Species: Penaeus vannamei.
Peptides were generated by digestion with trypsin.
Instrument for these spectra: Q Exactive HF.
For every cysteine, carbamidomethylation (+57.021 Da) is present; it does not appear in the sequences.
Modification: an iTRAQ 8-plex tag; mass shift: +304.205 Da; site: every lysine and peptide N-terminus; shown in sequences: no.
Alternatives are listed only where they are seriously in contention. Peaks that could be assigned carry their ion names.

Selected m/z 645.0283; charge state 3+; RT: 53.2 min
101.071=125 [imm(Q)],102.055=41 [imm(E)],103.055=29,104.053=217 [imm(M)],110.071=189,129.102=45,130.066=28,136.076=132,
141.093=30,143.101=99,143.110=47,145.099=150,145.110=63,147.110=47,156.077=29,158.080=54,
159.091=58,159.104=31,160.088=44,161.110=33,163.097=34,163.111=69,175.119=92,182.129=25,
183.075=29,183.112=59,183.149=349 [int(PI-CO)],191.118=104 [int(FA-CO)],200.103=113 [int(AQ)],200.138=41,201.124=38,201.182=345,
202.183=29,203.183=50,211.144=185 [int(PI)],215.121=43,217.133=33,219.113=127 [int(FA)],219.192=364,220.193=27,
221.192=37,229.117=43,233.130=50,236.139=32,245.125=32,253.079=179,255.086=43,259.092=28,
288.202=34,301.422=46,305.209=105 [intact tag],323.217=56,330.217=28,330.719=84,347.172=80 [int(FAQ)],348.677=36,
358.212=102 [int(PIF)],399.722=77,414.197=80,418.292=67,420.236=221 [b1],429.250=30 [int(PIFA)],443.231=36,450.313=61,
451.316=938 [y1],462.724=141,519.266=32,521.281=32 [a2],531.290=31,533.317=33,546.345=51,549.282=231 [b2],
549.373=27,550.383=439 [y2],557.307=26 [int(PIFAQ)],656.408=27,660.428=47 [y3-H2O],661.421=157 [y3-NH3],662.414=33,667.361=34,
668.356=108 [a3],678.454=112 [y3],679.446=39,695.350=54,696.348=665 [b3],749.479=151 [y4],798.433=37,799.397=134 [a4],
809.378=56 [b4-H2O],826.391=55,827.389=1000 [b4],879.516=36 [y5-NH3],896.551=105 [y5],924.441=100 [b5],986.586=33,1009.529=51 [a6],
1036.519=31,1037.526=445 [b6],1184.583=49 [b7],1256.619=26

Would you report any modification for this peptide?
No, none to report.

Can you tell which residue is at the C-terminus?
It is lysine (K).

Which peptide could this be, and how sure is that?
DEFMPIFAQVK
Chance of being right: 99%

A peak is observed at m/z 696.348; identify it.
You are looking at b3 at m/z 696.348, which corresponds to the first 3 residues (DEF), charge 1+.